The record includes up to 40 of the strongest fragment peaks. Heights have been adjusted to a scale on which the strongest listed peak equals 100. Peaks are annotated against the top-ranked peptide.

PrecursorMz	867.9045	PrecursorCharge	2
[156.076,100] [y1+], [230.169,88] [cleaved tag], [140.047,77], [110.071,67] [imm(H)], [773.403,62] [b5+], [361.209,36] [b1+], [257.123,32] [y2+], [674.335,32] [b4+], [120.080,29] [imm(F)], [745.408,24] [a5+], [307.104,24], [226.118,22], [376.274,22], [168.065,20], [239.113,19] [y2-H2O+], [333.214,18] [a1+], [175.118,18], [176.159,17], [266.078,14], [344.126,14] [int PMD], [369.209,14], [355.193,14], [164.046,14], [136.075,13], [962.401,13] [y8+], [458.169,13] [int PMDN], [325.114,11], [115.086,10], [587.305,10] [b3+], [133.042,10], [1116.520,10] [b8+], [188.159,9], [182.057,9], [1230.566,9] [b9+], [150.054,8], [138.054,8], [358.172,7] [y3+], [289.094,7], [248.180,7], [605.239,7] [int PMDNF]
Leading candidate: [+229.1629]-MPESVPMDNFTTH [very high]
Elemental formula: C72[13C]4H116N17[15N]O24S2; Calculated mass: 1733.7956 Da; Mass error: -0.7 ppm; Bonds covered: 9 of 12; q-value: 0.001; Organism: Nematostella vectensis; Termini: one end was not made by the enzyme; Residues the ladder does not order: P2-E3, P6-D8

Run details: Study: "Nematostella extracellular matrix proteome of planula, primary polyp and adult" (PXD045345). Organism: Nematostella vectensis. Experimental condition: material: decellularized mesoglea (extracellular matrix). Peptides were generated by digestion with trypsin. Analysis was carried out on Q Exactive.